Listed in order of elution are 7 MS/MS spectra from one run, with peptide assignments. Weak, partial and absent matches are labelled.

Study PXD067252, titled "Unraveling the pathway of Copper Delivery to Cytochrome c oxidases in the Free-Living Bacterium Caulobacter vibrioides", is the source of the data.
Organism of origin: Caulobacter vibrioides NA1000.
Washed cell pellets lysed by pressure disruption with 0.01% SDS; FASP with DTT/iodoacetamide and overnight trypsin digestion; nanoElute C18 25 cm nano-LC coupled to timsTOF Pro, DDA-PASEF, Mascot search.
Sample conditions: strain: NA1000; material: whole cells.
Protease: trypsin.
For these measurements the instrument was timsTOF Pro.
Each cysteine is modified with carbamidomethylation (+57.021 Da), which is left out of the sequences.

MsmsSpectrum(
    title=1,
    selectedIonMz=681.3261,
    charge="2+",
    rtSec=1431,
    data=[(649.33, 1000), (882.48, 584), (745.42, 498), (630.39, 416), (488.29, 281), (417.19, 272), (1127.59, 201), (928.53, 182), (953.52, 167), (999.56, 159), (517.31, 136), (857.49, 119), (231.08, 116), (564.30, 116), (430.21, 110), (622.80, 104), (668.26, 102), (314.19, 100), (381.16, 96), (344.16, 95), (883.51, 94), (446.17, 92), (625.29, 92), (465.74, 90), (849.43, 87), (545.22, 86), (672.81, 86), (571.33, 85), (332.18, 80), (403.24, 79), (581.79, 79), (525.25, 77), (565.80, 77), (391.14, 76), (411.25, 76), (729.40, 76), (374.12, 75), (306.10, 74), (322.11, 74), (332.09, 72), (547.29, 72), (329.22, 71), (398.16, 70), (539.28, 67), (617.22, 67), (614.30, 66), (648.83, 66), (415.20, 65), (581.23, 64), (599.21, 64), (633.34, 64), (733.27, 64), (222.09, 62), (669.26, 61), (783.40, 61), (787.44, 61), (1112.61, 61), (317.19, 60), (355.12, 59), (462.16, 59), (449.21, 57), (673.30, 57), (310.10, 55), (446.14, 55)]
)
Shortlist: {"SM(+15.99)SSAHDLLSAAR": "99%"}
Share of listed intensity explained: 45%
Residues the ladder does not order: S1-M2, L9-S10, A11-R13
Fragment annotation:
y3	317.19
y5	517.31
y6	630.39
y7	745.42
y8	882.48
y9	953.52
y11	1127.59
y11++	564.30
b3	322.11
b6	617.22
b5-H2O	462.16
b6-H2O	599.21
b7-CH4SO	668.26
precursor-CH4SO++	649.33
precursor-NH3++	672.81

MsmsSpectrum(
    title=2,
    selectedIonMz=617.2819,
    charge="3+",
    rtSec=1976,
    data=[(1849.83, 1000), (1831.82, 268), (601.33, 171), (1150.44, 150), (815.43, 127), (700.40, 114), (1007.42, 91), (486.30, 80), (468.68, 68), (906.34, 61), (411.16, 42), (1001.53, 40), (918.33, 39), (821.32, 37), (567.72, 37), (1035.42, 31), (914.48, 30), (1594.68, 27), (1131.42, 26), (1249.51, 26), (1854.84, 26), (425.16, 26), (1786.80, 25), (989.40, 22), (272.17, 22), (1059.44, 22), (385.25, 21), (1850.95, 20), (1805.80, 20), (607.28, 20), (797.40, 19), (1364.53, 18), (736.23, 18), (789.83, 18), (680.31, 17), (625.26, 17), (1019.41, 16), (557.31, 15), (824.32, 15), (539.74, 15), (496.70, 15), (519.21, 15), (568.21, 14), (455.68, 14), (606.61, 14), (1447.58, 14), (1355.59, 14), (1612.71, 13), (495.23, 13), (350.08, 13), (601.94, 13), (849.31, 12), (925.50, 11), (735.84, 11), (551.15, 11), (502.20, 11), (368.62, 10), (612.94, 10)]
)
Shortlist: {"ATGEGPFDEMVDLGAGAGR": "55%"}
Fragment annotation:
y7	601.33
y9	815.43
b10	1035.42
b12	1249.51
a10	1007.42
precursor	1849.83

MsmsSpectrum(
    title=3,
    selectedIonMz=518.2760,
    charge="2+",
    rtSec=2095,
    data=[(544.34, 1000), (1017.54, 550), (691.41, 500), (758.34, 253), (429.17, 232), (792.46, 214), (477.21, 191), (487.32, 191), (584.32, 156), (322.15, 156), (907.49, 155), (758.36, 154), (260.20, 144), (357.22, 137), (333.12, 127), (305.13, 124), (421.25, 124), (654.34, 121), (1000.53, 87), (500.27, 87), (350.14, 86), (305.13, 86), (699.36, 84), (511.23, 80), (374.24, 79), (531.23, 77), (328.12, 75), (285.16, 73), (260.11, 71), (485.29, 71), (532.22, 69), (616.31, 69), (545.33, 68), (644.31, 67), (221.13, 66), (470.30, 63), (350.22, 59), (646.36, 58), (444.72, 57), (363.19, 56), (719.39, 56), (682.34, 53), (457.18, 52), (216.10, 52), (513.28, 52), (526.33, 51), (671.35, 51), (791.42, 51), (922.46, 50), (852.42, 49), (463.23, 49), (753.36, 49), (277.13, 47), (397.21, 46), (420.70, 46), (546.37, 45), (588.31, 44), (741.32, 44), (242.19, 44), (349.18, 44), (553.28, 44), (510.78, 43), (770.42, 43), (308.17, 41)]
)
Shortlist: {"QDTFGLNLK": "99%"}
Share of listed intensity explained: 41%
Residues the ladder does not order: L8-K9
Fragment annotation:
y2	260.20
y3	374.24
y4	487.32
y5	544.34
y6	691.41
y7	792.46
y8	907.49
y2-H2O	242.19
y3-NH3	357.22
y4-NH3	470.30
b3-NH3	328.12
b6-H2O	644.31
b7-H2O	758.34
a2	216.10

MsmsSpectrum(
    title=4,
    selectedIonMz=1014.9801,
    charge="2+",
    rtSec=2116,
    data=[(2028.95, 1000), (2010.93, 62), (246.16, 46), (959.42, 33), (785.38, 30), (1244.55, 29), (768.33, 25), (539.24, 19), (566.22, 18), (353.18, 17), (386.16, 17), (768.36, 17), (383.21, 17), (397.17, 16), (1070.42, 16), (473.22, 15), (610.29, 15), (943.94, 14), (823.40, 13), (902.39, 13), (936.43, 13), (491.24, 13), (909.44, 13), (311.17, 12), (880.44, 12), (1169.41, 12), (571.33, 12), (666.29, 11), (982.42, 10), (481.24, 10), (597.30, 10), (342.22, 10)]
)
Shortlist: {"AAENLGSAAWVGHEFQDAR": "90%"}
Share of listed intensity explained: 72%
Residues the ladder does not order: E3-N4, L5-A9, W10-D17, A18-R19
Fragment annotation:
y2	246.16
y17++	943.94
b4	386.16
b9	785.38
b5-H2O	481.24
b9-NH3	768.36
precursor	2028.95

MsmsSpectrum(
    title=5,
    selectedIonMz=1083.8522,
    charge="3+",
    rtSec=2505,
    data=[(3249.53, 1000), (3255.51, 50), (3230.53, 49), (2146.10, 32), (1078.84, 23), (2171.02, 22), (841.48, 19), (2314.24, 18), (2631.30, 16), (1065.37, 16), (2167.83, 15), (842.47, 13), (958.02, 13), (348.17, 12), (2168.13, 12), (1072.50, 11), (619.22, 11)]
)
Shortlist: {"WSGQCSACQSWNTLVEEVSAKPPGALSATK": "60%"}
Fragment annotation:
y9	841.48
y25	2631.30
b5	619.22
b9	1065.37
y21-NH3	2168.13
precursor	3249.53

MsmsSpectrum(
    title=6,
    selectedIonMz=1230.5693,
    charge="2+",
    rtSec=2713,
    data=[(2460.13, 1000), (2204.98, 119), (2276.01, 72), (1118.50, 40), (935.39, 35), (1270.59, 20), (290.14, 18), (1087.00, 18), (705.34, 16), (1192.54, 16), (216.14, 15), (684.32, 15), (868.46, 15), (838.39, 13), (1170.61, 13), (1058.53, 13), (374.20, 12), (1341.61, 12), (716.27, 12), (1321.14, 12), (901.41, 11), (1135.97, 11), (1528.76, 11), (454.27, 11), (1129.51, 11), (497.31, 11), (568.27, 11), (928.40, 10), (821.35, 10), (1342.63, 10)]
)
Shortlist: {"LAAPTASDEDLWAALDDACLADR": "90%"}
Share of listed intensity explained: 83%
Residues the ladder does not order: L1-A2, P4-T5, A6-W12, A14-L15, A18-A21, D22-R23
Fragment annotation:
y2	290.14
y6	705.34
y8	935.39
y20	2204.98
y21	2276.01
b5	454.27
b12	1270.59
b13	1341.61
y21-H2O++	1129.51
b9-H2O	838.39
precursor	2460.13

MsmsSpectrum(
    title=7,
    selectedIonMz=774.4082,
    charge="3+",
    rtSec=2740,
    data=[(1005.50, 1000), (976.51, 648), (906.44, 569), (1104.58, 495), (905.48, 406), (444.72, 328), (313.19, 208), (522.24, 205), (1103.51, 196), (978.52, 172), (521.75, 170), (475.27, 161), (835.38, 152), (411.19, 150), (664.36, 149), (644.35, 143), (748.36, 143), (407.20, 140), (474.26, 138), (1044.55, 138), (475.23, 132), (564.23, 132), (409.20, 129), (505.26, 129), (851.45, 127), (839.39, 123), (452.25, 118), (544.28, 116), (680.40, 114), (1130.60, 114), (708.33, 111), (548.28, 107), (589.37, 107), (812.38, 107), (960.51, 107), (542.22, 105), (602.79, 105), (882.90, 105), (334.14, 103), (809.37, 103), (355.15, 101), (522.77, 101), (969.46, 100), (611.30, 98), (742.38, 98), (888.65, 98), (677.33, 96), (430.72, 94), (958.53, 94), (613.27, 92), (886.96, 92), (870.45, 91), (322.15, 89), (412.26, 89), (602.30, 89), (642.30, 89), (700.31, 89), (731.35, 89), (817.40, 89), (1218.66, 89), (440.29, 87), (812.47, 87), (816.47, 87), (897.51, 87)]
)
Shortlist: {"RDEYLASAVVLQAMGQLEVTK": "90%"}
Share of listed intensity explained: 47%
Residues the ladder does not order: R1-Y4, L11-Q12, M14-K21
Fragment annotation:
y8	905.48
y9	976.51
b4	564.23
b5	677.33
b6	748.36
b7	835.38
b8	906.44
b9	1005.50
b10	1104.58
b7-H2O	817.40
b7-H2O++	409.20
b8-H2O++	444.72
b10-NH3++	544.28
b12-H2O++	664.36
internal LQA	313.19
internal VLQA	412.26
internal VVLQ	440.29